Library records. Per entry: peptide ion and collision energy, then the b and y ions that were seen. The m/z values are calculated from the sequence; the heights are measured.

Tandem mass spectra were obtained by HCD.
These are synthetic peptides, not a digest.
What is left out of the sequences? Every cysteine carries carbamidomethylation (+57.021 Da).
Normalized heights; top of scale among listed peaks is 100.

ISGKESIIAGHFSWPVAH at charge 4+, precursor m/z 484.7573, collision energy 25
- 608.313 100 y17+++
- 554.770 29 y10++
- 611.312 26 y11++
- 156.077 25 y1
- 602.314 21 b6
- 423.235 19 y4
- 609.314 18 y5
- 579.302 16 y16+++
- 715.398 15 b7
- 227.114 12 y2
- 775.891 11 y14++
- 490.741 10 y8++
- 843.415 10 y7
- 696.346 9 y6
- 519.251 7 y9++
- 711.370 7 y13++
- 201.123 6 b2
- 212.121 5 y4++
- 664.354 5 b13++
- 560.295 5 y15+++
- 515.282 3 b5
- 667.854 3 y12++
- 407.877 2 y11+++
- 757.394 2 b14++
- 326.182 2 y3
- 547.304 1 b11++
- 358.203 1 b7++
- 414.745 1 b8++
- 620.838 1 b12++
- 980.474 1 y8
- 1108.532 1 y10
- 505.265 1 b14+++
- 1037.495 1 y9
- 301.661 1 b6++
- 855.454 1 b16++

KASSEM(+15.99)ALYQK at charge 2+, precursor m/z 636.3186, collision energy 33
- 834.403 100 b8
- 438.235 96 y3
- 1072.498 79 y9
- 147.113 76 y1
- 721.319 73 b7
- 1143.535 61 y10
- 275.171 55 y2
- 997.466 53 b9
- 200.139 34 b2
- 551.319 29 y4
- 622.356 23 y5
- 650.281 22 b6
- 1125.525 20 b10
- 985.466 18 y8
- 361.163 17 b7++
- 325.644 15 b6++
- 287.171 15 b3
- 898.434 15 y7
- 503.246 14 b5
- 769.391 14 y6
- 417.705 8 b8++
- 374.203 6 b4
- 499.237 4 b9++

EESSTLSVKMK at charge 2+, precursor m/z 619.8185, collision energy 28
- 980.544 100 y9
- 592.349 80 y5
- 705.433 50 y6
- 490.776 45 y9++
- 259.092 45 b2
- 806.480 44 y7
- 147.113 38 y1
- 893.512 32 y8
- 278.153 27 y2
- 505.317 16 y4
- 555.297 15 y10++
- 447.260 10 y8++
- 346.124 7 b3
- 1092.524 7 b10
- 833.389 6 b8
- 403.744 5 y7++
- 647.288 5 b6
- 353.220 1 y6++

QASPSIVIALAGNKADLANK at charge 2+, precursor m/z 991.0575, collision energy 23
- 847.994 100 y17++
- 891.510 59 y18++
- 930.500 55 y9
- 1001.537 49 y10
- 1185.659 42 y12
- 1397.811 31 y14
- 445.277 30 y4
- 1114.621 28 y11
- 1298.743 23 y13
- 261.156 22 y2
- 867.493 20 b9
- 796.456 20 b8
- 1051.615 17 b11
- 584.304 17 b6
- 980.578 11 b10
- 332.193 11 y3
- 631.341 10 y6
- 560.304 10 y5
- 918.005 8 b19++
- 200.103 8 b2
- 860.983 7 b18++

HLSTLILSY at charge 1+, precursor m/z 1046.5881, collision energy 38
- 251.150 100 b2
- 552.314 22 b5
- 439.230 18 b4
- 338.182 12 b3
- 665.398 8 b6
- 269.113 2 y2
- 182.081 1 y1
- 778.482 1 b7

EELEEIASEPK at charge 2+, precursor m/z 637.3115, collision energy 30
- 531.277 100 y5
- 244.166 86 y2
- 259.092 84 b2
- 773.404 76 y7
- 147.113 69 y1
- 902.447 64 y8
- 644.361 61 y6
- 460.240 55 y4
- 1015.531 44 y9
- 372.177 33 b3

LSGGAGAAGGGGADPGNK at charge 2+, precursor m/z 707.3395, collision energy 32
- 415.230 100 y4
- 829.380 31 y10
- 900.417 26 y11
- 1028.476 15 y13
- 772.358 9 y9
- 971.454 6 y12
- 715.337 6 y8
- 514.262 4 b7
- 386.203 4 b5
- 530.257 4 y5
- 201.123 3 b2
- 999.449 3 b14
- 585.299 3 b8
- 1099.513 3 y14
- 658.315 3 y7
- 1213.556 3 y16
- 261.156 3 y2
- 318.177 3 y3
- 315.166 2 b4
- 443.225 2 b6
- 147.113 1 y1
- 607.281 1 y16++
- 642.321 1 b9
- 450.712 1 y11++
- 1300.588 1 y17
- 601.294 1 y6
- 1156.534 1 y15
- 650.797 1 y17++
- 550.260 1 y14++
- 578.771 1 y15++
- 884.422 1 b13
- 699.342 1 b10
- 756.363 1 b11
- 514.741 1 y13++
- 258.145 1 b3

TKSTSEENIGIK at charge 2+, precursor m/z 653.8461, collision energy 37
- 1077.542 100 y10
- 230.150 70 b2
- 317.218 54 y3
- 147.113 36 y1
- 430.302 36 y4
- 990.510 31 y9
- 889.463 30 y8
- 544.345 25 y5
- 673.388 18 y6
- 317.182 18 b3
- 802.430 12 y7
- 260.197 11 y2
- 603.322 9 y11++
- 877.390 6 b8
- 1047.495 4 b10
- 763.347 3 b7
- 418.230 3 b4
- 634.304 1 b6
- 439.199 1 b8++

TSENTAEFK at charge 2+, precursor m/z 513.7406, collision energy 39
- 294.181 100 y2
- 189.087 63 b2
- 147.113 54 y1
- 494.261 34 y4
- 423.224 31 y3
- 709.352 28 y6
- 595.309 23 y5
- 838.394 15 y7
- 925.426 13 y8
- 432.173 6 b4

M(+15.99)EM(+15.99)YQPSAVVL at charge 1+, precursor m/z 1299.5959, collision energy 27
- 715.243 100 b5
- 585.361 84 y6
- 424.121 43 b3
- 1069.433 39 b9
- 587.184 34 b4
- 970.365 24 b8
- 1168.501 19 b10
- 277.085 12 b2
- 713.419 10 y7
- 899.327 7 b7
- 812.295 5 b6
- 876.483 2 y8
- 231.170 1 y2